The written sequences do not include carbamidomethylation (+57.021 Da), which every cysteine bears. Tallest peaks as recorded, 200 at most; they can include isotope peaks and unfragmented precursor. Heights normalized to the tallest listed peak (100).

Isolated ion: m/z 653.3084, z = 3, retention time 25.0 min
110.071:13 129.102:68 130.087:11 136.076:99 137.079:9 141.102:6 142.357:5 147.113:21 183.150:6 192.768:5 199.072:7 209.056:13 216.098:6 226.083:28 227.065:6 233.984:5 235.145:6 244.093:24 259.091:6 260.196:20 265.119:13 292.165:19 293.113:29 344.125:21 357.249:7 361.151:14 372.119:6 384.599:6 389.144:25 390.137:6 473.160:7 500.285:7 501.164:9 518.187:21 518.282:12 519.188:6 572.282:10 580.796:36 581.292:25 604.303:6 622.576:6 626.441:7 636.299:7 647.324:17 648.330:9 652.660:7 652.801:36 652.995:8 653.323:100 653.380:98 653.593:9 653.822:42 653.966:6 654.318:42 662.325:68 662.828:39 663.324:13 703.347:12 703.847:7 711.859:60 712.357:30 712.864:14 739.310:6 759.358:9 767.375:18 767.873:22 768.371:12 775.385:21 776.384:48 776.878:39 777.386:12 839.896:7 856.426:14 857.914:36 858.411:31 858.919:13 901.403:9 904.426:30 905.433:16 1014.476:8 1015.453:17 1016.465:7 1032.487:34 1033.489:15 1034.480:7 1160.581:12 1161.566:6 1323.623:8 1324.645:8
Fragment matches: 147.113 y1 +K | 260.196 y2 +L | 518.282 y4 +EE | 647.324 y5 +E | 775.385 y6 +Q | 904.426 y7 +E | 1032.487 y8 +Q | 1160.581 y9 +K | 580.796 y9^2 | 662.325 y10^2 +Y | 711.859 y11^2 +V | 776.384 y12^2 +E | 857.914 y13^2 +Y | 244.093 b2 +EN | 129.102 y1-H2O | 130.087 y1-NH3 | 1014.476 y8-H2O | 1015.453 y8-NH3 | 572.282 y9-NH3^2 | 703.347 y11-NH3^2 | 767.375 y12-H2O^2 | 767.873 y12-NH3^2 | 226.083 b2-H2O | 227.065 b2-NH3 | 389.144 b3-H2O | 518.187 b4-H2O | 216.098 a2 | 259.091 internal EE | 265.119 internal YE-CO | 292.165 internal YK | 293.113 internal YE | 136.076 imm Y | 137.079 imm Y iso1 | 519.188 b4-H2O iso1 | 648.330 y5 iso1 | 662.828 y10^2 iso1 | 663.324 y10^2 iso2 | 703.847 y11-NH3^2 iso1 | 712.357 y11^2 iso1 | 712.864 y11^2 iso2 | 768.371 y12-NH3^2 iso1 | 776.878 y12^2 iso1 | 777.386 y12^2 iso2 | 858.411 y13^2 iso1 | 858.919 y13^2 iso2 | 905.433 y7 iso1 | 1016.465 y8-NH3 iso1 | 1033.489 y8 iso1
Best candidate: ENYEVYKQEQEEELK
Estimated confidence: very strong, 99%
Chemical formula: C85H128N20O33 | Monoisotopic mass: 1956.8953 Da | Error: +4.1 ppm | Share of listed intensity explained: 64% | Backbone bonds with an ion: 12 of 14 | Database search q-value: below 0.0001 | Protein's organism: Mus musculus | Observed mass: 1956.903 Da | Stretches of unproven order: E1-N2

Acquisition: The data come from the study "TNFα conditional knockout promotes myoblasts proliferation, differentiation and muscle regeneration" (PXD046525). Sample origin: Mus musculus. The sample: material: primary myoblasts; genotype: floxed control (Tnf flox); time: 2 days differentiation; extract: cytoplasmic protein fraction. Digestion protease: trypsin. The instrument in this experiment was Orbitrap Exploris 480; ions were fragmented by HCD.